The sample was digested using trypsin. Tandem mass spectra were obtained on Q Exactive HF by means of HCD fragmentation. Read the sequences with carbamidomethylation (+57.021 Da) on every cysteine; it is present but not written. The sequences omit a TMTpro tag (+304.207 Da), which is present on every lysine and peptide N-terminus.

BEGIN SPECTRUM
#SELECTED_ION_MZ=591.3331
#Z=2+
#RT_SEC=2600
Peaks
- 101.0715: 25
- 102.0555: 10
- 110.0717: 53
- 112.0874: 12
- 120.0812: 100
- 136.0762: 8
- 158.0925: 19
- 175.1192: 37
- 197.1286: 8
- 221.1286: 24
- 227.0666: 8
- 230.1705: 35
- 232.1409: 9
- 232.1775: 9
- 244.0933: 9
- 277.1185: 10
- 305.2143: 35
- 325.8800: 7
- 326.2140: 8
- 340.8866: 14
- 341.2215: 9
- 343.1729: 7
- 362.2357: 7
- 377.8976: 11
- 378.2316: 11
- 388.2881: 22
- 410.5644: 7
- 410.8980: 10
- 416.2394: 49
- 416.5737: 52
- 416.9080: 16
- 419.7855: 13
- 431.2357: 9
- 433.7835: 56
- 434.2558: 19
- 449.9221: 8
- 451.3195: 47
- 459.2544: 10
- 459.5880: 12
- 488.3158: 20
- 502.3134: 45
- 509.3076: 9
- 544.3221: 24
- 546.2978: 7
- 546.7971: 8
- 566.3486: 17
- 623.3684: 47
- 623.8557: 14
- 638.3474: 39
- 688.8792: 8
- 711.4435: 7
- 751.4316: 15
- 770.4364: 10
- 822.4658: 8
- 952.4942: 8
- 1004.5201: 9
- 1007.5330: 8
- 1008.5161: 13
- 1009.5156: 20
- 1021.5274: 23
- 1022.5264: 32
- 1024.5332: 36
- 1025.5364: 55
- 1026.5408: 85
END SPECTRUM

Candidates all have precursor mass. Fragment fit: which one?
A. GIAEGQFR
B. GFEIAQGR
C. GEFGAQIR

(B)
Matched b and y fragment ions: 3 for A, 9 for B and 5 for C.

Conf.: 99%
Annotation: 101.0715 (immonium Q), 102.0555 (immonium E), 112.0874 (immonium R-17), 120.0812 (immonium F), 158.0925 (y1-17), 175.1192 (y1), 232.1409 (y2), 305.2143 (intact tag), 343.1729 (y3-17), 362.2357 (b1), 431.2357 (y4), 509.3076 (b2), 544.3221 (y5), 638.3474 (b3), 751.4316 (b4), 822.4658 (b5)